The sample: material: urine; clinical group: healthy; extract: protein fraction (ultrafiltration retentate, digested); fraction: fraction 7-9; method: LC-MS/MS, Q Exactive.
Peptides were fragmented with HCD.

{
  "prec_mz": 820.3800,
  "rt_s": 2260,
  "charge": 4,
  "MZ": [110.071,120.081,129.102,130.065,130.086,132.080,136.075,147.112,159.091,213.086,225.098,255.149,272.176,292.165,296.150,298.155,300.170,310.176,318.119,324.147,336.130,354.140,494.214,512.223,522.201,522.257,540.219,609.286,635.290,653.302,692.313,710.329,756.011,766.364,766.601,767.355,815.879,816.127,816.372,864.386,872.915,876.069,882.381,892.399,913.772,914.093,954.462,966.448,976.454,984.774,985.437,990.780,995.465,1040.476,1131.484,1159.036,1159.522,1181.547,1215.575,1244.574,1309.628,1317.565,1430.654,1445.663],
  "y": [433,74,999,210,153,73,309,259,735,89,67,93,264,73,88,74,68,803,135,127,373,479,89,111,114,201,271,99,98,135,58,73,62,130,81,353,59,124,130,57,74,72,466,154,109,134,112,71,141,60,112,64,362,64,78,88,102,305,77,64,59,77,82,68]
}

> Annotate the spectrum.
110.071: imm H, 129.102: y1-H2O, 130.086: y1-NH3, 136.075: imm Y, 147.112: y1, 159.091: imm W, 213.086: int(PD), 225.098: int(SH), 272.176: int(WI-CO), 292.165: y2-H2O, 296.150: int(HW-CO), 300.170: int(WI), 310.176: y2, 324.147: int(HW), 336.130: b3-H2O, 354.140: b3, 512.223: a4, 522.257: y4, 540.219: b4, 609.286: y5, 635.290: b5-H2O, 653.302: b5, 692.313: b6-H2O, 710.329: b6, 766.364: y25 4+, 767.355: y7, 815.879: precursor-H2O 4+, 816.127: precursor-NH3 4+, 816.372: precursor-NH3 4+ M+1, 876.069: y22 3+, 882.381: y8, 892.399: b15 2+, 913.772: y23 3+, 985.437: b16 2+, 995.465: y9, 1040.476: b17-H2O 2+, 1181.547: y10, 1309.628: y11

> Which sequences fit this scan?
ESHWIGLTDSERENEWKWLDGTSPDYK (near certain, 99%)